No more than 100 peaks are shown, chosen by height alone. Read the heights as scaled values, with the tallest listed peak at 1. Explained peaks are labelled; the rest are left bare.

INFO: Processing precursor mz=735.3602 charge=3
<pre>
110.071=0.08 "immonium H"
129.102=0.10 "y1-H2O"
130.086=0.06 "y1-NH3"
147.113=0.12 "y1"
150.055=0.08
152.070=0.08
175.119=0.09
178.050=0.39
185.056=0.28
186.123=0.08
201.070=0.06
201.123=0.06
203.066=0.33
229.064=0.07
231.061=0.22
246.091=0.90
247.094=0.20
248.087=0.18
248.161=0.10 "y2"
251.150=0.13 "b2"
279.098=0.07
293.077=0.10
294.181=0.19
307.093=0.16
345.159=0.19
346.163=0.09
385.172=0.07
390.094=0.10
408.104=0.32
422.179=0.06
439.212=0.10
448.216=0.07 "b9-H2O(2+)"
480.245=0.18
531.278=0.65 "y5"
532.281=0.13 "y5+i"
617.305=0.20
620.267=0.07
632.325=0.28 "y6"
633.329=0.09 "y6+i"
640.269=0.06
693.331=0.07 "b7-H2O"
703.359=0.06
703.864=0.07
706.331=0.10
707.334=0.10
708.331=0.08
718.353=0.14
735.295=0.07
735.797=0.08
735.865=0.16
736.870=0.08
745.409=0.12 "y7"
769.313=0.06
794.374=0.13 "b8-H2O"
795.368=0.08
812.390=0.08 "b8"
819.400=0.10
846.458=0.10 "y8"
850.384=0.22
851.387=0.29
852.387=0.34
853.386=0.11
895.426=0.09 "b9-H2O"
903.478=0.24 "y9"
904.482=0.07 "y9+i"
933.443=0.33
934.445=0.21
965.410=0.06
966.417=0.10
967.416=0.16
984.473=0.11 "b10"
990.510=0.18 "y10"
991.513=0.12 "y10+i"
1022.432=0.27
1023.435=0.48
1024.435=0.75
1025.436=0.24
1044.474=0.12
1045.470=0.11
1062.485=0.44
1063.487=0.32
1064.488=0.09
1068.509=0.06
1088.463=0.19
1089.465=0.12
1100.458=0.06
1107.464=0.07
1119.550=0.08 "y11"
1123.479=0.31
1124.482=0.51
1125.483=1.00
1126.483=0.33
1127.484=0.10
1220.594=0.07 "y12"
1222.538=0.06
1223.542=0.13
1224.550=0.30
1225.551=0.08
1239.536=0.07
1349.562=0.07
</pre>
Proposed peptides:
#1 LHTSNGTTTATESGTITPGETK: 99%
Modified residues: none
Explained intensity: 19%
Backbone bonds with an ion: 12 of 21
Residues whose order the peaks leave open: L1-H2, T3-T8, T9-A10, P18-E20
Apparently also in the isolation window: MNVTGDGSGC(cam)NTVR/2 at m/z 734.32, with 175.119 y1; 246.091 b2; 345.159 b3; 706.331 y6; 850.384 y8; 965.410 y9; 1022.432 y10; 1123.479 y11

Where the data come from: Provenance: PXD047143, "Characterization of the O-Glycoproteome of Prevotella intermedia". Sample origin: Prevotella intermedia ATCC 25611 = DSM 20706. The sample: strain: ATCC 25611. The digesting enzyme was trypsin. MS instrument: Orbitrap Fusion Lumos.